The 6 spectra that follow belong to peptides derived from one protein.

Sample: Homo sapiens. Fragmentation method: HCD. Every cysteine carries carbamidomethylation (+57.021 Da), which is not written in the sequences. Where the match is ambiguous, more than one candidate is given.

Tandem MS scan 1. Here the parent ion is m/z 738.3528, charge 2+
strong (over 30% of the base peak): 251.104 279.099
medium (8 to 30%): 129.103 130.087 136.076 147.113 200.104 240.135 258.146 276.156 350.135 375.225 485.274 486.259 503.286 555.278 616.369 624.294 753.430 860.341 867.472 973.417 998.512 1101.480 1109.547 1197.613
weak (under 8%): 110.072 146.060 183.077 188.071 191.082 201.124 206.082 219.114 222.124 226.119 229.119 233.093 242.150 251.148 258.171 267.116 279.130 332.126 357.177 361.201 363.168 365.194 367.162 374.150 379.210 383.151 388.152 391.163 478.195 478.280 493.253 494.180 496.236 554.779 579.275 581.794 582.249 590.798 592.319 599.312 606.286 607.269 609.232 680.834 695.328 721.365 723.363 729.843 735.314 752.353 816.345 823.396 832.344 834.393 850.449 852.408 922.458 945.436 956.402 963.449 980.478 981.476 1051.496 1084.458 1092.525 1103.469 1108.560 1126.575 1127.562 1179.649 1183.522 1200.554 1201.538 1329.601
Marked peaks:
imm(H)	110.072
y1-H2O+	129.103
y1-NH3+	130.087
imm(Y)	136.076
y1+	147.113
internal AQ	200.104
internal VE-CO	201.124
internal VE	229.119
internal IQ	242.150
a2+	251.104
y2-H2O+	258.146
y2+	276.156
b2+	279.099
b3-H2O+	332.126
b3+	350.135
internal QVE	357.177
internal YAQ	363.168
internal NHI	365.194
internal QMN	374.150
y3+	375.225
internal HIQ	379.210
internal MNH	383.151
b4+	478.195
internal HIQV	478.280
y4-H2O+	485.274
y4-NH3+	486.259
internal NHIQ	493.253
internal MNHI	496.236
y4+	503.286
y9-H2O++	554.779
y9-NH3++	555.278
y10-NH3++	590.798
y10++	599.312
b5+	609.232
y5+	616.369
y11++	680.834
parent-NH3++	729.843
y6+	753.430
a7+	832.344
y7-NH3+	850.449
b7+	860.341
y7+	867.472
b8-NH3+	956.402
b8+	973.417
y8-NH3+	981.476
y8+	998.512
b9-NH3+	1084.458
b9+	1101.480
y9-H2O+	1108.560
y9-NH3+	1109.547
y9+	1126.575
b10-NH3+	1183.522
y10+	1197.613
b10+	1200.554
b11+	1329.601
Peptide matches:
1. DYAQMNHIQVEK | confident, 99%

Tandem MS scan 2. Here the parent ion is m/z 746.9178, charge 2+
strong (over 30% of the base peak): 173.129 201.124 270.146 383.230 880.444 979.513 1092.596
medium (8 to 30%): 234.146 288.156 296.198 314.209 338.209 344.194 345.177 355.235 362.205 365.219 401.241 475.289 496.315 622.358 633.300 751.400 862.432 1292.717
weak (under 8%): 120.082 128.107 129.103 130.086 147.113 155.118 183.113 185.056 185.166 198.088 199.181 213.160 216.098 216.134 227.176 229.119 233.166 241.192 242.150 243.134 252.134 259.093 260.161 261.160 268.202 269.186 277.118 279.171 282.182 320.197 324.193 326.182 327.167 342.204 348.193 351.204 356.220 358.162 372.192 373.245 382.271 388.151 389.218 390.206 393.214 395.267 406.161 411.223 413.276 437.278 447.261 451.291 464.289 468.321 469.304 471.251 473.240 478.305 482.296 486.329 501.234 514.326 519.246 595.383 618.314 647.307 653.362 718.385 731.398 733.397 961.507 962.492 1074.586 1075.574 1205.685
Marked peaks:
imm(F)	120.082
y1-H2O+	129.103
y1-NH3+	130.086
y1+	147.113
a2+	173.129
b2-H2O+	183.113
internal LV-CO	185.166
internal QS-H2O	198.088
internal IL-CO	199.181
b2+	201.124
internal LV	213.160
internal QS	216.098
y2-H2O+	216.134
internal IL	227.176
internal VE	229.119
internal FL-CO	233.166
y2+	234.146
internal LQ	242.150
internal EE	259.093
a3+	260.161
internal FL	261.160
b3-H2O+	270.146
internal EF	277.118
b3+	288.156
internal LSI-H2O	296.198
internal LSI	314.209
internal LVE-H2O	324.193
internal LVE	342.204
y3-H2O+	344.194
y3-NH3+	345.177
internal VEE	358.162
y3+	362.205
internal EFL-H2O	372.192
a4+	373.245
b4-H2O+	383.230
internal EEF-H2O	388.151
internal FLQ	389.218
internal EFL	390.206
b4+	401.241
internal EEF	406.161
internal SILV	413.276
y4+	475.289
a5+	486.329
b5-H2O+	496.315
b5+	514.326
internal EEFL	519.246
b6-H2O+	595.383
y5+	622.358
y6-H2O+	733.397
y6+	751.400
y7-H2O+	862.432
y7+	880.444
y8-H2O+	961.507
y8-NH3+	962.492
y8+	979.513
y9-H2O+	1074.586
y9-NH3+	1075.574
y9+	1092.596
y10+	1205.685
y11+	1292.717
Peptide matches:
1. SLSILVEEFLQSK | confident, 99%

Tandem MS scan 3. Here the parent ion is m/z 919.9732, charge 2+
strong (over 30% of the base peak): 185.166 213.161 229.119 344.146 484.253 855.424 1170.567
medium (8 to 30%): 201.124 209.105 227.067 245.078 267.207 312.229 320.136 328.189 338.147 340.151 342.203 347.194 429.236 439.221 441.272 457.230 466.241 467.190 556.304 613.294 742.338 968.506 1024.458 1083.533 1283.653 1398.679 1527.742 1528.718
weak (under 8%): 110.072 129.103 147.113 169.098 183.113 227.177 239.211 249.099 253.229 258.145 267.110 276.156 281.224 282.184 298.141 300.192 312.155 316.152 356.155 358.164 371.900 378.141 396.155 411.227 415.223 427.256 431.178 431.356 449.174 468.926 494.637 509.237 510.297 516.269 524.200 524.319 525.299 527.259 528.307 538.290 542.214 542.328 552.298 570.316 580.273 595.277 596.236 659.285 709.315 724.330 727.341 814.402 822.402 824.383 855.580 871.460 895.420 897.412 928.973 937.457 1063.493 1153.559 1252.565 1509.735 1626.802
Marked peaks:
imm(H)	110.072
y1-H2O+	129.103
y1+	147.113
internal IS-H2O	183.113
a2+	185.166
internal IS	201.124
internal HA	209.105
b2+	213.161
internal ED-H2O	227.067
internal IL	227.177
internal VE	229.119
internal ED	245.078
internal EH-H2O	249.099
y2-H2O+	258.145
internal EH	267.110
y2+	276.156
internal DIS-H2O	298.141
b3+	312.229
internal DIS	316.152
internal EHA-H2O	320.136
internal EHA	338.147
internal EDI-H2O	340.151
internal LVE	342.203
internal VED	344.146
y3+	347.194
internal EDI	358.164
internal EEH-H2O	378.141
internal EEH	396.155
internal ISDI	429.236
internal DISD	431.178
b4+	441.272
internal LVED	457.230
y4-H2O+	466.241
internal EEHA	467.190
y4+	484.253
internal LEEH	509.237
a5+	528.307
b5-H2O+	538.290
b5+	556.304
y5+	613.294
y6-H2O+	724.330
y6+	742.338
y7+	855.424
y8+	968.506
y9+	1083.533
y10+	1170.567
y11+	1283.653
y12+	1398.679
y14+	1626.802
Peptide matches:
1. VLVEDISDILEEHAEK | confident, 99%

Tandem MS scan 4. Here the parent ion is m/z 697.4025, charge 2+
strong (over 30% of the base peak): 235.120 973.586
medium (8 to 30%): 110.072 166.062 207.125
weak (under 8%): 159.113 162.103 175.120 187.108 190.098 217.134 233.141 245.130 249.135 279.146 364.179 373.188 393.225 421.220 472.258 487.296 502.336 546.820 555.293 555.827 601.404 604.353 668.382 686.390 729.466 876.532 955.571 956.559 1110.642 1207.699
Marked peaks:
imm(H)	110.072
a2+	159.113
y1+	175.120
b2+	187.108
internal PH-CO	207.125
internal PF-CO	217.134
internal PH	235.120
internal PF	245.130
internal PFQ	373.188
a4+	393.225
b4+	421.220
internal PFQV	472.258
y8++	487.296
y4+	502.336
y9-H2O++	546.820
y9++	555.827
y5+	601.404
y10++	604.353
internal PFQVTL	686.390
y6+	729.466
y7+	876.532
y8-H2O+	955.571
y8-NH3+	956.559
y8+	973.586
y9+	1110.642
y10+	1207.699
Peptide matches:
1. SVPHPFQVTLLR | confident, 99%

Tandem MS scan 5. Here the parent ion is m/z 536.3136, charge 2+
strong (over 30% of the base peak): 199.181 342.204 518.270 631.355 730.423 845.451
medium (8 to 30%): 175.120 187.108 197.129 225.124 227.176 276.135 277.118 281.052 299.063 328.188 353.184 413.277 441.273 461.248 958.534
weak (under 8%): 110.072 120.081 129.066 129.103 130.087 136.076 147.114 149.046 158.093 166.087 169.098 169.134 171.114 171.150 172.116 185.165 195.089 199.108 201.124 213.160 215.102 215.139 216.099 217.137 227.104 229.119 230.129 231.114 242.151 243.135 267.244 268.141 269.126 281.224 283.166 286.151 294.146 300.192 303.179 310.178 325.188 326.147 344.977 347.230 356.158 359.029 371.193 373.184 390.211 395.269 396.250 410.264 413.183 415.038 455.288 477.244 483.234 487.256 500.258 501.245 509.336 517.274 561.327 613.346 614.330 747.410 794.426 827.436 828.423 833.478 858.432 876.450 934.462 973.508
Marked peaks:
internal GA	129.066
y1-NH3+	158.093
internal LG	171.114
y1+	175.120
internal VL-CO	185.165
internal DV-CO	187.108
a2+	199.181
internal LD-CO	201.124
internal VL	213.160
internal DV	215.102
internal SQ	216.099
b2+	227.176
internal LD	229.119
internal LGA	242.151
y2-NH3+	286.151
y2+	303.179
internal LDV	328.188
b3+	342.204
y3-NH3+	373.184
y3+	390.211
a4+	413.277
b4+	441.273
y4+	461.248
y5-H2O+	500.258
y5-NH3+	501.245
y5+	518.270
y6-H2O+	613.346
y6-NH3+	614.330
y6+	631.355
y7+	730.423
y8-H2O+	827.436
y8-NH3+	828.423
y8+	845.451
y9+	958.534
Peptide matches:
1. ILDVLGASQR | confident, 99%

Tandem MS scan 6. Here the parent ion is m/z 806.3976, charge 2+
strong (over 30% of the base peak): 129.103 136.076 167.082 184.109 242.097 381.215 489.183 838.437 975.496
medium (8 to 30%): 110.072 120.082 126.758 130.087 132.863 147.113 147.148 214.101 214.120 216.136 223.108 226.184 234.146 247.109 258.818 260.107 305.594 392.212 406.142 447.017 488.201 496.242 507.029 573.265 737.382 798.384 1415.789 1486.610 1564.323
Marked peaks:
imm(H)	110.072
imm(F)	120.082
y1-H2O+	129.103
y1-NH3+	130.087
imm(Y)	136.076
y1+	147.113
y2-H2O+	216.136
y2+	234.146
b2-H2O+	242.097
b2+	260.107
y3+	381.215
b3-NH3+	406.142
y4+	496.242
y6+	737.382
y7+	838.437
y8+	975.496
Peptide matches:
1. QMYTLHTQLDFSK | confident, 99%

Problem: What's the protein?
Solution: Rho guanine nucleotide exchange factor 16 (ARHGEF16, Q5VV41).

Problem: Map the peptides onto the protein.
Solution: SLSILVEEFLQSK (302-314), ILDVLGASQR (332-341), VLVEDISDILEEHAEK (354-369), QMYTLHTQLDFSK (477-489), DYAQMNHIQVEK (550-561), SVPHPFQVTLLR (578-589).

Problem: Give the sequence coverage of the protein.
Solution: Covered: 76 of 709 residues = 11%.